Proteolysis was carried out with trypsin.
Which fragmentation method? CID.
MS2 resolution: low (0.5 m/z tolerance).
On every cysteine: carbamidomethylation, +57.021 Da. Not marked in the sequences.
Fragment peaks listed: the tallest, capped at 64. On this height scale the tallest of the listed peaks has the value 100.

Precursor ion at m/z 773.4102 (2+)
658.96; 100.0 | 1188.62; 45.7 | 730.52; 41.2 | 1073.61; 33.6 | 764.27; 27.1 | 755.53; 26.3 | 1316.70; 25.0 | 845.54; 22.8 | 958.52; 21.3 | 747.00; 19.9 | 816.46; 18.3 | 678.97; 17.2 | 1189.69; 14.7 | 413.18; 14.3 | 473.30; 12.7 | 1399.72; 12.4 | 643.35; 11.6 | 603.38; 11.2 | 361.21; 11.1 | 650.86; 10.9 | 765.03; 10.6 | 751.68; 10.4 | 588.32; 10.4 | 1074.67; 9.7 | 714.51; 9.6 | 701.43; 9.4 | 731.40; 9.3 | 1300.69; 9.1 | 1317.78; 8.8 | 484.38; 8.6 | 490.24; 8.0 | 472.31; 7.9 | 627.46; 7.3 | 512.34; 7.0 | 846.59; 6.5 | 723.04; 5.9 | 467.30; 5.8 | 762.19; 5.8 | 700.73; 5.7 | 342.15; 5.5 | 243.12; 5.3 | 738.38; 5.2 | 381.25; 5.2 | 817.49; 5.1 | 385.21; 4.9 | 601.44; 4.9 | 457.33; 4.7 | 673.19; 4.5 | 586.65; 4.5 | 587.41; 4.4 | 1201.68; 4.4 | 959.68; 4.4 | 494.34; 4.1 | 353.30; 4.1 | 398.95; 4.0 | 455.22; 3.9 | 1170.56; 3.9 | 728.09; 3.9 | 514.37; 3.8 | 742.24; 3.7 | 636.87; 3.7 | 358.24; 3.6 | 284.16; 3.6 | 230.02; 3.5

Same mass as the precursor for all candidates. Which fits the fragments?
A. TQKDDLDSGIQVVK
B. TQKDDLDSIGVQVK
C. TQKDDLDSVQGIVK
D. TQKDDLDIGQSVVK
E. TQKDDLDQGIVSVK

A

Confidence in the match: 99%
Peak labels: 230.02 is b2 | 358.24 is b3 | 455.22 is b4-H2O | 473.30 is b4 or y4 | 588.32 is b5 | 643.35 is y6 | 650.86 is b12++ | 658.96 is y12++ | 701.43 is b6 | 723.04 is y13++ | 730.52 is y7 | 731.40 is y7 13C | 764.27 is precursor-H2O++ | 816.46 is b7 | 817.49 is b7 13C | 845.54 is y8 | 846.59 is y8 13C | 958.52 is y9 | 959.68 is y9 13C | 1073.61 is y10 | 1074.67 is y10 13C | 1170.56 is y11-H2O | 1188.62 is y11 | 1189.69 is y11 13C | 1201.68 is b11 | 1300.69 is b12 | 1316.70 is y12 | 1317.78 is y12 13C | 1399.72 is b13